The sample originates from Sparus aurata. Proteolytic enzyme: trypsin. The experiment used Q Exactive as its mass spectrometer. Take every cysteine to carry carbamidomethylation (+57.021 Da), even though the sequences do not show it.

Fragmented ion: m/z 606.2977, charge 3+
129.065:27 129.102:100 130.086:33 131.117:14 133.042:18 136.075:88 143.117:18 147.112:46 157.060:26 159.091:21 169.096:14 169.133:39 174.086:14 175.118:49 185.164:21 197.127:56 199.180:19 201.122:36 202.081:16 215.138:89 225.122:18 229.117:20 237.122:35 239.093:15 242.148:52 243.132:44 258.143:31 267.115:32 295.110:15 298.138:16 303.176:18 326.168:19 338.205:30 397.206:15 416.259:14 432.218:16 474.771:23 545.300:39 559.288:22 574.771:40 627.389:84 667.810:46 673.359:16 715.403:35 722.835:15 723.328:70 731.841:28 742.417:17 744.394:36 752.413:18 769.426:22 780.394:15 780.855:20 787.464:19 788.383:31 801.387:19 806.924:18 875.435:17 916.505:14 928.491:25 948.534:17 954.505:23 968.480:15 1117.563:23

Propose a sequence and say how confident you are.
  GALINCANCQGLLEQR (prob. 0.98)

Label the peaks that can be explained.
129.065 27 b2
129.102 100 unknown
130.086 33 unknown
131.117 14 unknown
133.042 18 imm(C(cam))
136.075 88 unknown
143.117 18 unknown
147.112 46 unknown
157.060 26 unknown
159.091 21 unknown
169.096 14 unknown
169.133 39 unknown
174.086 14 unknown
175.118 49 y1
185.164 21 unknown
197.127 56 unknown
199.180 19 unknown
201.122 36 unknown
202.081 16 unknown
215.138 89 unknown
225.122 18 unknown
229.117 20 unknown
237.122 35 unknown
239.093 15 unknown
242.148 52 b3
243.132 44 unknown
258.143 31 unknown
267.115 32 unknown
295.110 15 unknown
298.138 16 unknown
303.176 18 y2
326.168 19 unknown
338.205 30 unknown
397.206 15 unknown
416.259 14 unknown
432.218 16 y3
474.771 23 unknown
545.300 39 y4
559.288 22 unknown
574.771 40 unknown
627.389 84 unknown
667.810 46 unknown
673.359 16 unknown
715.403 35 y6
722.835 15 unknown
723.328 70 unknown
731.841 28 unknown
742.417 17 unknown
744.394 36 unknown
752.413 18 unknown
769.426 22 unknown
780.394 15 unknown
780.855 20 unknown
787.464 19 unknown
788.383 31 unknown
801.387 19 unknown
806.924 18 unknown
875.435 17 unknown
916.505 14 unknown
928.491 25 unknown
948.534 17 unknown
954.505 23 unknown
968.480 15 unknown
1117.563 23 unknown

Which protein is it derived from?
Zgc:85932 (zgc:85932, A0A671WES0), residues 239 to 254.

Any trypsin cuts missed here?
The peptide contains none.

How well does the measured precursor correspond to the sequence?
Against the calculated m/z of 606.2979, the error is -0.4 ppm.

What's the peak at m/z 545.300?
The peak at m/z 545.300 is y4: the last 4 residues (LEQR), charge 1+.